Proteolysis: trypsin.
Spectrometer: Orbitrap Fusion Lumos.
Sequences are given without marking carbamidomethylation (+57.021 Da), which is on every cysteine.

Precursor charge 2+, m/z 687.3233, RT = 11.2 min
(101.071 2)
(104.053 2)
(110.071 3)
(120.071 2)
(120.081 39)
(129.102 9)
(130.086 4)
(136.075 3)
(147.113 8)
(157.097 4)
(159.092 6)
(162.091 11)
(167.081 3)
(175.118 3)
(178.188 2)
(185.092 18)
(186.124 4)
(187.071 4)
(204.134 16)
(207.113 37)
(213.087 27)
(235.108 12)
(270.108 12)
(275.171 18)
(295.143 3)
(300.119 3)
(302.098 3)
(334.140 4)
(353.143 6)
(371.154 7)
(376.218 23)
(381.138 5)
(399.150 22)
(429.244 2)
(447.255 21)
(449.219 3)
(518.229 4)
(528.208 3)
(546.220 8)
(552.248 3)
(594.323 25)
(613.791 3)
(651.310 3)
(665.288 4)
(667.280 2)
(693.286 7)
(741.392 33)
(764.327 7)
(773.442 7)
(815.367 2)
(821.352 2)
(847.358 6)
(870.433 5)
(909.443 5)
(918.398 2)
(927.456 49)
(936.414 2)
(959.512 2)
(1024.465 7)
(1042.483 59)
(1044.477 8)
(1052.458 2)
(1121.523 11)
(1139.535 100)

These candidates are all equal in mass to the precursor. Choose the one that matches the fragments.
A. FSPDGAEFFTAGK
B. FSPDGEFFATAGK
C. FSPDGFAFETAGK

Choice B (FSPDGEFFATAGK).

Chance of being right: 0.99
Fragment annotation: y11 1139.535, y10 1042.483, y9 927.456, immonium F 120.081, a2 207.113, y7 741.392, int(PD) 213.087, y6 594.323, y4 376.218, int(PDGE) 399.150, y5 447.255, int(SP) 185.092, y3 275.171, y2 204.134, int(PDG) 270.108, b2 235.108, y11-H2O 1121.523, y1-H2O 129.102, int(PDGEF) 546.220, y1 147.113, int(PDGEFF) 693.286, y10-H2O 1024.465, y8 870.433, y9-H2O 909.443, y2-H2O 186.124, y1-NH3 130.086, int(GE) 187.071, int(GEF) 334.140, int(SP-CO) 157.097, y12++ 613.791, int(DGE) 302.098, int(SPD) 300.119, int(SP-H2O) 167.081, int(FF) 295.143, y5-H2O 429.244